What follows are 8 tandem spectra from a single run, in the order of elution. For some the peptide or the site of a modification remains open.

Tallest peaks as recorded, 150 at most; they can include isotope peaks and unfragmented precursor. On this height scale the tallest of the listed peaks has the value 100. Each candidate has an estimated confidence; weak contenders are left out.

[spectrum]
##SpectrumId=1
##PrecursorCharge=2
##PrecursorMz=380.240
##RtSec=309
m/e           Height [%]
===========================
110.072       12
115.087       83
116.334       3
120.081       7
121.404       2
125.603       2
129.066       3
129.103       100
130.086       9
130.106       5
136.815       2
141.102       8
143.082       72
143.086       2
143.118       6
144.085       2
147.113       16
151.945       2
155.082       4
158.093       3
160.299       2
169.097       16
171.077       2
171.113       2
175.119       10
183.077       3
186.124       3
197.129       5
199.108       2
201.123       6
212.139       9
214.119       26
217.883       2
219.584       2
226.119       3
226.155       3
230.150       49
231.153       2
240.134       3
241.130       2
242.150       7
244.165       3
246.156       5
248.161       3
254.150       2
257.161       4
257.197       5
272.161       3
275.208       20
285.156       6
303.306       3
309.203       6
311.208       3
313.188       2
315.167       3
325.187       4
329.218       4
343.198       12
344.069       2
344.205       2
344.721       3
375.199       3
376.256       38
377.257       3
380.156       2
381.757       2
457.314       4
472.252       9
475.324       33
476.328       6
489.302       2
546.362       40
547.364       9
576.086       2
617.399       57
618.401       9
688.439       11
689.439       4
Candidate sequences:
  AAAAVTKK, high
Modified residues: none; Peptide ends: one end was not made by the enzyme
Labelled peaks: 115.087: a2, 129.103: y1-H2O, 130.086: y1-NH3, 130.106: y1-H2O isotope, 143.082: b2, 143.118: int(AV-CO), 144.085: b2 isotope, 147.113: y1, 171.113: int(AV), 186.124: a3, 201.123: int(VT), 212.139: int(TK-H2O), 214.119: b3, 230.150: int(TK), 231.153: int(TK) isotope, 242.150: int(AAV), 254.150: int(AVT-H2O), 257.161: a4, 257.197: y2-H2O, 272.161: int(AVT), 275.208: y2, 285.156: b4, 309.203: y6(2+), 311.208: int(VTK-H2O), 313.188: int(AAAV), 329.218: int(VTK), 343.198: int(AAVT), 344.205: int(AAVT) isotope, 344.721: y7(2+), 376.256: y3, 377.257: y3 isotope, 457.314: y4-H2O, 475.324: y4, 476.328: y4 isotope, 546.362: y5, 547.364: y5 isotope, 617.399: y6, 618.401: y6 isotope, 688.439: y7, 689.439: y7 isotope

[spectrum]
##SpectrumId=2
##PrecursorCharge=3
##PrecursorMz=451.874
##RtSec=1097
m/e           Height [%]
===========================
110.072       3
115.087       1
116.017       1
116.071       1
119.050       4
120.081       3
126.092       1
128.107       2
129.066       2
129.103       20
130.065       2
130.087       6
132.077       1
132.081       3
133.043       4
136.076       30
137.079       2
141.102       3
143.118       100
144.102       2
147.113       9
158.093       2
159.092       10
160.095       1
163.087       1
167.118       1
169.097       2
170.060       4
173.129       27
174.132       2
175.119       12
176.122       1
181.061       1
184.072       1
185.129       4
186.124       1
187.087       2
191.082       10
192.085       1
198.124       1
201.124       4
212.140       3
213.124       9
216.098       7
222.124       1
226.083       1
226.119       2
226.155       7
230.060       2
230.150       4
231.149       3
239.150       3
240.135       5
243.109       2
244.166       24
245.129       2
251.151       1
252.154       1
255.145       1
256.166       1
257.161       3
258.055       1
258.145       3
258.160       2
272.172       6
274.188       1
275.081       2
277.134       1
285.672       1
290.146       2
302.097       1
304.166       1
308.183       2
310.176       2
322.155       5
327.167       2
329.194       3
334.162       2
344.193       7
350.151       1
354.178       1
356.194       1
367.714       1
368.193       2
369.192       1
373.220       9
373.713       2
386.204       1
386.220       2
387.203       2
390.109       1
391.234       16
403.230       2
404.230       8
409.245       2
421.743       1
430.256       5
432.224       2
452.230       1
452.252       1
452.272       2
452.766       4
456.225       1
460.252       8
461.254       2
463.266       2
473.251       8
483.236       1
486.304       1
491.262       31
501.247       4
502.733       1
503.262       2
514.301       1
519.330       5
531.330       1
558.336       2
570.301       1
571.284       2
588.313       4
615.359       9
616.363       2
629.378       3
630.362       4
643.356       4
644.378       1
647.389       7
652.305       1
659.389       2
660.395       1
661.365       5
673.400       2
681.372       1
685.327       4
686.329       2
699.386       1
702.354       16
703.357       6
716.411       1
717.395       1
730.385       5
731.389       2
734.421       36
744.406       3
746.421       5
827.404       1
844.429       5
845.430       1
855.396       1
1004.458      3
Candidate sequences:
  YWC[Carbamidomethyl]NDGK[Carbamidomethyl]TPR, medium
Labelled peaks: 133.043: C(cam) immonium, 136.076: Y immonium, 137.079: Y immonium isotope, 158.093: y1-NH3, 159.092: W immonium, 160.095: W immonium isotope, 175.119: y1, 176.122: y1 isotope, 255.145: y2-NH3, 272.172: y2, 308.183: y5(2+), 322.155: a2, 350.151: b2, 356.194: y3-NH3, 373.220: y3, 502.733: y8(2+), 558.336: y4, 615.359: y5, 616.363: y5 isotope, 730.385: y6, 731.389: y6 isotope, 827.404: y7-NH3, 844.429: y7, 845.430: y7 isotope, 1004.458: y8

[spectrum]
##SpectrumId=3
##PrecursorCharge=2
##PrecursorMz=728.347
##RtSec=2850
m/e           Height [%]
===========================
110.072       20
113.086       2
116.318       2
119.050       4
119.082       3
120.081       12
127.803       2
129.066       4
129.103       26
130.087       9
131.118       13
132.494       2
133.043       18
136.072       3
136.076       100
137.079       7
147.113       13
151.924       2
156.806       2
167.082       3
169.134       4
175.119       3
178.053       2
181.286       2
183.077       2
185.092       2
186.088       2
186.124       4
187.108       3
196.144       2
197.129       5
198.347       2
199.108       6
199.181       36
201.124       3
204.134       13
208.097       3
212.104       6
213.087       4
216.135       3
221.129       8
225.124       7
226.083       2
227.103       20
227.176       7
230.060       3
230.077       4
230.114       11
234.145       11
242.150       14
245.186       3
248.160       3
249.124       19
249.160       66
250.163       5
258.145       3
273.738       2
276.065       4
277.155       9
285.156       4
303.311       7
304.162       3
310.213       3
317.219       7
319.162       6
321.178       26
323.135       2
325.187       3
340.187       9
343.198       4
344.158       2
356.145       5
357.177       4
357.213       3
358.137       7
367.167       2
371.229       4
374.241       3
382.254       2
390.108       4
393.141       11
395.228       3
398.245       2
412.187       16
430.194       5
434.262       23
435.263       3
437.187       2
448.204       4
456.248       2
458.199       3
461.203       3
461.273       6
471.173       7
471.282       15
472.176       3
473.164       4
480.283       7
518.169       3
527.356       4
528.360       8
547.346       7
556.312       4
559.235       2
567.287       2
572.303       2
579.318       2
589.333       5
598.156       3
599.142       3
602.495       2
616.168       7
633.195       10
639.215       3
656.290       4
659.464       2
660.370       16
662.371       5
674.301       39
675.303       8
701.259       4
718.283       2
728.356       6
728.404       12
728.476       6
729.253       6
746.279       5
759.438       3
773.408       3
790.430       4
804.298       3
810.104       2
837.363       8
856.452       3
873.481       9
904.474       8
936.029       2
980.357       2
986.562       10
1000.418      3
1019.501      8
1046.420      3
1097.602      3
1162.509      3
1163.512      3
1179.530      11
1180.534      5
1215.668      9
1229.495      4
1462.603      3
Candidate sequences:
  YIC[Carbamidomethyl]DNQDLISSK, medium
Labelled peaks: 129.103: y1-H2O, 130.087: y1-NH3, 133.043: C(cam) immonium, 136.076: Y immonium, 137.079: Y immonium isotope, 147.113: y1, 216.135: y2-H2O, 234.145: y2, 249.160: a2, 250.163: a2 isotope, 277.155: b2, 321.178: y3, 357.177: int(QDL), 358.137: int(DNQ), 390.108: int(C[Carbamidomethyl]DN), 434.262: y4, 435.263: y4 isotope, 437.187: b3, 473.164: int(DNQD), 518.169: int(C[Carbamidomethyl]DNQ), 547.346: y5, 662.371: y6, 773.408: y7-NH3, 790.430: y7, 904.474: y8, 1019.501: y9, 1162.509: y10-NH3, 1163.512: y10-NH3 isotope, 1179.530: y10, 1180.534: y10 isotope

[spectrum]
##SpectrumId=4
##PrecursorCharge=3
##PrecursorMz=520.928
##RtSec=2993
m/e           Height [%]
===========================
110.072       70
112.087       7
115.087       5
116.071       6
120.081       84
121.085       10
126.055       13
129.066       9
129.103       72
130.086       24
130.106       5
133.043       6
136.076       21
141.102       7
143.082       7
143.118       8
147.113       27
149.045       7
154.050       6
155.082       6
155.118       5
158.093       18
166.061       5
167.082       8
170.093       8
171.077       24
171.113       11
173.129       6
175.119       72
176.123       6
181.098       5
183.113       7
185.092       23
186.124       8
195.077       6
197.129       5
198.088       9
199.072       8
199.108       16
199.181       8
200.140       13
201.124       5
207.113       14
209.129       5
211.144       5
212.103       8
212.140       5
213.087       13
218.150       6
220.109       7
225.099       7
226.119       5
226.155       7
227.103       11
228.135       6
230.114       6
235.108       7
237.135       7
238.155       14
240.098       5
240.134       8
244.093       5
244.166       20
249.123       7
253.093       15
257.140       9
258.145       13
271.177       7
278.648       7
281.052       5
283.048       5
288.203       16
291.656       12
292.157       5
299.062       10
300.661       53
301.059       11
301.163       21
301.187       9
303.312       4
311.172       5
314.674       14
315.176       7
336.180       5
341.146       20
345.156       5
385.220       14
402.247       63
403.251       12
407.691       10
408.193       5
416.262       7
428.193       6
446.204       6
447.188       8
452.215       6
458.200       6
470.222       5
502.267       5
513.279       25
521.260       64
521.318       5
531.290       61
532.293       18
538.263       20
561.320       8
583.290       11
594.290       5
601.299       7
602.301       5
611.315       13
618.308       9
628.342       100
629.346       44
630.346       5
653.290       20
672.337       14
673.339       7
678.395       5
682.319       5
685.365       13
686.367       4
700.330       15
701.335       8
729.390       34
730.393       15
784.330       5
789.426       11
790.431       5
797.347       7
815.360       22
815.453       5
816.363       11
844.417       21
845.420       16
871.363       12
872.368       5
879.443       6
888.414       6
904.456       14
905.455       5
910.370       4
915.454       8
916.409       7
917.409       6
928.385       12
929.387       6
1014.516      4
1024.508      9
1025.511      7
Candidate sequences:
  QSFTT[Dehydrated]VADTPENLR, low
  QSFT[Dehydrated]TVADTPENLR, very low
The site of the modification is ambiguous.
Labelled peaks (best match): 112.087: R-NH3 immonium, 120.081: F immonium, 121.085: F immonium isotope, 143.118: int(VA-CO), 155.118: int(T[Dehydrated]V-CO), 158.093: y1-NH3, 167.082: int(TT[Dehydrated]-H2O), 171.113: int(VA), 175.119: y1, 176.123: y1 isotope, 181.098: int(TP-H2O), 183.113: int(T[Dehydrated]V), 185.092: int(TT[Dehydrated]), 198.088: b2-H2O, 199.072: b2-NH3, 199.108: int(TP), 200.140: int(NL-CO), 207.113: int(SF-CO), 227.103: int(PE), 228.135: int(NL), 235.108: int(SF), 244.093: int(EN), 249.123: int(FT), 257.140: y4-H2O(2+), 271.177: y2-NH3, 288.203: y2, 314.674: y5(2+), 315.176: y5(2+) isotope, 341.146: int(PEN), 345.156: b3-H2O, 385.220: y3-NH3, 402.247: y3, 403.251: y3 isotope, 446.204: b4-H2O, 447.188: b4-NH3, 513.279: y4-H2O, 531.290: y4, 532.293: y4 isotope, 611.315: y5-NH3, 628.342: y5, 629.346: y5 isotope, 630.346: y5 2nd isotope, 700.330: b7-NH3, 701.335: b7-NH3 isotope, 729.390: y6, 730.393: y6 isotope, 815.360: b8-NH3, 816.363: b8-NH3 isotope, 844.417: y7, 845.420: y7 isotope, 915.454: y8, 916.409: b9-NH3, 917.409: b9-NH3 isotope, 1014.516: y9

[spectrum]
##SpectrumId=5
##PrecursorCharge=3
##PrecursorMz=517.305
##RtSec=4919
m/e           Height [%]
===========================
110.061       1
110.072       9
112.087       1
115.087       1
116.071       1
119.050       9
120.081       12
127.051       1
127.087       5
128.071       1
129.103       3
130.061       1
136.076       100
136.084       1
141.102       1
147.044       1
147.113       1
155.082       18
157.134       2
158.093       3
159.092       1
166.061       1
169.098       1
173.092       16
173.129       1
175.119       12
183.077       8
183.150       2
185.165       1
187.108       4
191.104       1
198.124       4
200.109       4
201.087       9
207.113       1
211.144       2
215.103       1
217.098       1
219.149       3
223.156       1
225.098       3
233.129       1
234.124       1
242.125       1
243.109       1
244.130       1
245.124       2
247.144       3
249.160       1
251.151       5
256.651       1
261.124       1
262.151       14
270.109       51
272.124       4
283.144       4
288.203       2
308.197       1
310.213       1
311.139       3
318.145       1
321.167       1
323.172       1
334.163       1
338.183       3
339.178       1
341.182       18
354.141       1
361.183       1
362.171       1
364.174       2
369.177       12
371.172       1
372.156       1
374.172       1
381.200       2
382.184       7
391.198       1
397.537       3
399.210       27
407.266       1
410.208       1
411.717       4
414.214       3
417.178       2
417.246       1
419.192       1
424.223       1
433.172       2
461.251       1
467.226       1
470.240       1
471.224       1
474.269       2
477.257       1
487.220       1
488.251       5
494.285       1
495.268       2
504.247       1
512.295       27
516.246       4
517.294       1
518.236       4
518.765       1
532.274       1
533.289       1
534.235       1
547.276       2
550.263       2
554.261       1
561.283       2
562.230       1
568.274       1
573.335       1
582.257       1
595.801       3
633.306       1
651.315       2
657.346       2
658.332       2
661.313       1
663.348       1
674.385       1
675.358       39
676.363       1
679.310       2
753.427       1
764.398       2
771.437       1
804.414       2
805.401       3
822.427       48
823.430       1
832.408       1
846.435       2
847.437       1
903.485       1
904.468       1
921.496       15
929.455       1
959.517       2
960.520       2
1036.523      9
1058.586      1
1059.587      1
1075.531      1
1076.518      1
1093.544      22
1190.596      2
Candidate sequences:
  LAPPLVIK[Carbamidomethyl]EDEIR, very low
Labelled peaks: 112.087: R-NH3 immonium, 157.134: a2, 158.093: y1-NH3, 175.119: y1, 288.203: y2, 417.246: y3, 532.274: y4, 661.313: y5, 674.385: y11-H2O(2+), 846.435: y6, 847.437: y6 isotope, 959.517: y7, 960.520: y7 isotope, 1058.586: y8, 1059.587: y8 isotope

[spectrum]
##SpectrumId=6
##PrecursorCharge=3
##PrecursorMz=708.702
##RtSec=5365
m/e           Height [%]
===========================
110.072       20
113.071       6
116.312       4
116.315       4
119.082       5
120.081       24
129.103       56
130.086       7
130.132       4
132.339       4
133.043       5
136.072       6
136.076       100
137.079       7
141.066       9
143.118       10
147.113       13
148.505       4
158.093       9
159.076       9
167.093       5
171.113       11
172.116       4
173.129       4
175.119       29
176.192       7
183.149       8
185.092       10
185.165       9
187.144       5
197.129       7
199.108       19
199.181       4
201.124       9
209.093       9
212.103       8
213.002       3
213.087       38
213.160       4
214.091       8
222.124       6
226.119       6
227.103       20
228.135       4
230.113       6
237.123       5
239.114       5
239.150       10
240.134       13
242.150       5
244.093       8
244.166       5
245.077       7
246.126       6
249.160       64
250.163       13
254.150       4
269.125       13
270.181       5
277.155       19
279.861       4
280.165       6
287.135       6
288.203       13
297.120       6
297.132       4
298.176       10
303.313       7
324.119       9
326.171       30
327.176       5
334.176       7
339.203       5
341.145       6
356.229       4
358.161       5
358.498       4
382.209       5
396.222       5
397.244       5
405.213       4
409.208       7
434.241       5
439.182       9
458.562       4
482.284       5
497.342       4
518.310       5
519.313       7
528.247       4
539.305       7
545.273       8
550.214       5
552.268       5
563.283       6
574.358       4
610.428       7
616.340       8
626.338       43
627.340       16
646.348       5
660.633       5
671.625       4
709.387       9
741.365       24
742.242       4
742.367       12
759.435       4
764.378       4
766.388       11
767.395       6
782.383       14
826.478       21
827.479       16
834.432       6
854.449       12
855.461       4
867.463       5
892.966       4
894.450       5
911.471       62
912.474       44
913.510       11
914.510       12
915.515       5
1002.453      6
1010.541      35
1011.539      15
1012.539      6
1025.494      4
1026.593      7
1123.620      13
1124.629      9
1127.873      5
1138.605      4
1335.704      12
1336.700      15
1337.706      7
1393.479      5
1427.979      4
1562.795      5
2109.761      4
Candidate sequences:
  YLGTQPEPDIVGLDSGH[Carbamidomethyl]IR, fairly high
Modified residues: carbamidomethylation on H17
Labelled peaks: 110.072: H immonium, 136.076: Y immonium, 137.079: Y immonium isotope, 141.066: int(GT-H2O), 143.118: int(LG-CO), 158.093: y1-NH3, 159.076: int(GT), 171.113: int(LG), 175.119: y1, 185.092: int(PD-CO), 185.165: int(IV-CO), 199.108: int(PE-CO), 209.093: int(PE-H2O), 212.103: int(TQ-H2O), 213.087: int(PD), 213.160: int(IV), 214.091: int(PD) isotope, 226.119: int(QP), 227.103: int(PE), 230.113: int(TQ), 249.160: a2, 250.163: a2 isotope, 269.125: int(GTQ-H2O), 270.181: int(IVG), 277.155: b2, 287.135: int(GTQ), 288.203: y2, 326.171: int(PDI), 327.176: int(PDI) isotope, 334.176: b3, 439.182: int(PEPD), 482.284: y3, 539.305: y4, 545.273: b5-H2O, 552.268: int(PEPDI), 563.283: b5, 626.338: y5, 627.340: y5 isotope, 741.365: y6, 742.367: y6 isotope, 854.449: y7, 894.450: y8-NH3, 911.471: y8, 912.474: y8 isotope, 1010.541: y9, 1011.539: y9 isotope, 1012.539: y9 2nd isotope, 1123.620: y10, 1124.629: y10 isotope, 1335.704: y12, 1336.700: y12 isotope, 1337.706: y12 2nd isotope

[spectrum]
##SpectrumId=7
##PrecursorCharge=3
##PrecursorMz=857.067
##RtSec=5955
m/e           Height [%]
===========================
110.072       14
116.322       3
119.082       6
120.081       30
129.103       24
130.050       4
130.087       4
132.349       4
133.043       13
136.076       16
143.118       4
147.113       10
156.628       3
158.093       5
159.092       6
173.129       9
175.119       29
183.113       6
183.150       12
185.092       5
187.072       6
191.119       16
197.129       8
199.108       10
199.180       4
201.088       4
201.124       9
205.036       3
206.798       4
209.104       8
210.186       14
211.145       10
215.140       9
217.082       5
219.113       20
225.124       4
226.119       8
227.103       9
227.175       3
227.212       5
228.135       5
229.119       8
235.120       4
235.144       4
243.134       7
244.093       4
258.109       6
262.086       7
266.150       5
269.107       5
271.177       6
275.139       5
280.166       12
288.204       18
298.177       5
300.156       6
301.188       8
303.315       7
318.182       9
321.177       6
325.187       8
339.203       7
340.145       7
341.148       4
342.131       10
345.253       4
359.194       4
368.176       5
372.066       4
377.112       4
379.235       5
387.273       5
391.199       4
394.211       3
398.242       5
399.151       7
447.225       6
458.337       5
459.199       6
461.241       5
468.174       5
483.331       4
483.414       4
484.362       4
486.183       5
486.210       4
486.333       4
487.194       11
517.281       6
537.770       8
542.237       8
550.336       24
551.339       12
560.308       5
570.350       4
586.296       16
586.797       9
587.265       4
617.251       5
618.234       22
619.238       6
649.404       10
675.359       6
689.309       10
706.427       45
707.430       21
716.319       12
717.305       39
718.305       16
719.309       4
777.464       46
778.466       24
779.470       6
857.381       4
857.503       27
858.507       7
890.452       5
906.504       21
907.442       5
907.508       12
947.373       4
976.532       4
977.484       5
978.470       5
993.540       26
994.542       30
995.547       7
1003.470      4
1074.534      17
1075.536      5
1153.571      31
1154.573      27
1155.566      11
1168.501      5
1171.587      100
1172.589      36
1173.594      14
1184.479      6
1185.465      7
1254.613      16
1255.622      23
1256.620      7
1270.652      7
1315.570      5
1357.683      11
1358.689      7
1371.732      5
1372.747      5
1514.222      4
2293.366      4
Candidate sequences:
  YN[Deamidated]AHMVPEDGSLTC[Carbamidomethyl]SEAGVYVLR, fairly high
Modified residues: deamidation on N2 and carbamidomethylation on C14
Labelled peaks: 110.072: H immonium, 133.043: C(cam) immonium, 136.076: Y immonium, 158.093: y1-NH3, 175.119: y1, 228.135: int(AGV), 258.109: int(EAG), 271.177: y2-NH3, 288.204: y2, 340.145: int(AHM), 342.131: int(PED), 359.194: int(GSLT), 368.176: int(HMV), 377.112: int(C[Carbamidomethyl]SE), 387.273: y3, 391.199: int(AGVY), 399.151: int(PEDG), 459.199: a4, 486.183: int(PEDGS), 487.194: b4, 550.336: y4, 551.339: y4 isotope, 618.234: b5, 619.238: b5 isotope, 649.404: y5, 689.309: a6, 706.427: y6, 707.430: y6 isotope, 717.305: b6, 718.305: b6 isotope, 719.309: b6 2nd isotope, 777.464: y7, 778.466: y7 isotope, 779.470: y7 2nd isotope, 906.504: y8, 907.508: y8 isotope, 993.540: y9, 994.542: y9 isotope, 995.547: y9 2nd isotope, 1153.571: y10, 1154.573: y10 isotope, 1184.479: b11-H2O, 1185.465: b11-NH3, 1254.613: y11, 1255.622: y11 isotope, 1256.620: y11 2nd isotope, 1315.570: b12

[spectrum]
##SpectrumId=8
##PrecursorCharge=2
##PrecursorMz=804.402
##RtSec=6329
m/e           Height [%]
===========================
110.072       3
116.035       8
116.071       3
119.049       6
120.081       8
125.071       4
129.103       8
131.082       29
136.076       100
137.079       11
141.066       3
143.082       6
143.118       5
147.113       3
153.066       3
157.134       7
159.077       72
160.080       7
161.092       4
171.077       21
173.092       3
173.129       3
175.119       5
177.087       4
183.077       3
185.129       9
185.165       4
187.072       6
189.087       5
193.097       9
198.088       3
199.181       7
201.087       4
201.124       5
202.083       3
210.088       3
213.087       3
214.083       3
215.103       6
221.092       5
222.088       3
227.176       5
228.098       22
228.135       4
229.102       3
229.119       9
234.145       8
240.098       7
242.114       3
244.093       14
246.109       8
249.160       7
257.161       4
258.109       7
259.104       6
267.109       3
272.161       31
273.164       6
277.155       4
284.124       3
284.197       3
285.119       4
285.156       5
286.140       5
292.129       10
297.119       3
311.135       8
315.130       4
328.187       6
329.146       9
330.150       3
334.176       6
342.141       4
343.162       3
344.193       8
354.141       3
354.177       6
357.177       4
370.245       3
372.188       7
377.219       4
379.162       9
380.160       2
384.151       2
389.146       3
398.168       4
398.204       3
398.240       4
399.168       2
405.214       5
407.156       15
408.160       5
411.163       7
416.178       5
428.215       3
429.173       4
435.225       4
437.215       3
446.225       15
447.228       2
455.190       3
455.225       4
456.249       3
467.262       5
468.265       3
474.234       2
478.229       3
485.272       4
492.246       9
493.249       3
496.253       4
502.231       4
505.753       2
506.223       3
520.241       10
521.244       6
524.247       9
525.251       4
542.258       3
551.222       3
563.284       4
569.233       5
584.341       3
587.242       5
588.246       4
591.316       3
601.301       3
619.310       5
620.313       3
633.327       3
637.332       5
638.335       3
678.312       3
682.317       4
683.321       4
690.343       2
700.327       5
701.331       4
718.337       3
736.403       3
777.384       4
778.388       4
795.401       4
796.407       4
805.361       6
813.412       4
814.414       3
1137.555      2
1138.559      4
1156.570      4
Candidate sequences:
  SAST[Dehydrated]SGGGILVDAGYLAS, very low
  S[Dehydrated]ASTSGGGILVDAGYLAS, very low
The site of the modification is ambiguous.
Labelled peaks (best match): 131.082: a2, 136.076: Y immonium, 137.079: Y immonium isotope, 141.066: b2-H2O, 143.082: int(ST[Dehydrated]-CO), 153.066: int(ST[Dehydrated]-H2O), 157.134: int(LA-CO), 159.077: b2, 160.080: b2 isotope, 171.077: int(ST[Dehydrated]), 177.087: y2, 185.129: int(LA), 187.072: int(DA), 193.097: int(GY-CO), 199.181: int(IL-CO), 202.083: int(SGG), 215.103: int(VD), 221.092: int(GY), 227.176: int(IL), 228.098: b3-H2O, 228.135: int(GGI), 229.102: b3-H2O isotope, 240.098: int(ST[Dehydrated]S-H2O), 242.114: int(AST[Dehydrated]), 244.093: int(DAG), 246.109: b3, 249.160: int(YL-CO), 258.109: int(ST[Dehydrated]S), 259.104: int(SGGG), 272.161: y3-H2O, 273.164: y3-H2O isotope, 277.155: int(YL), 284.197: int(GIL), 285.119: int(T[Dehydrated]SGG), 285.156: int(GGGI), 286.140: int(VDA), 292.129: int(AGY), 311.135: b4-H2O, 315.130: int(ST[Dehydrated]SG), 328.187: int(LVD), 329.146: b4, 330.150: b4 isotope, 334.176: int(GYL), 343.162: int(VDAG), 398.168: b5-H2O, 399.168: b5-H2O isotope, 405.214: int(AGYL), 407.156: int(DAGY), 408.160: int(DAGY) isotope, 416.178: b5, 435.225: y4-H2O, 455.190: b6-H2O, 492.246: y5-H2O, 493.249: y5-H2O isotope, 563.284: y6-H2O, 569.233: b8-H2O, 587.242: b8, 588.246: b8 isotope, 678.312: y7-H2O, 682.317: b9-H2O, 683.321: b9-H2O isotope, 700.327: b9, 701.331: b9 isotope, 777.384: y8-H2O, 778.388: y8-H2O isotope, 813.412: b10, 814.414: b10 isotope, 1137.555: b14-H2O

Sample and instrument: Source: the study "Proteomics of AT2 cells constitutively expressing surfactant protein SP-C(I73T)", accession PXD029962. Sample source (organism): Mus musculus. Sample conditions: strain: C57BL/6J; material: isolated lung alveolar type 2 cells; genotype: wild type (WT/CreERT). The protein sample was treated with trypsin for digestion. MS2 spectra: HCD, acquired on Q Exactive HF.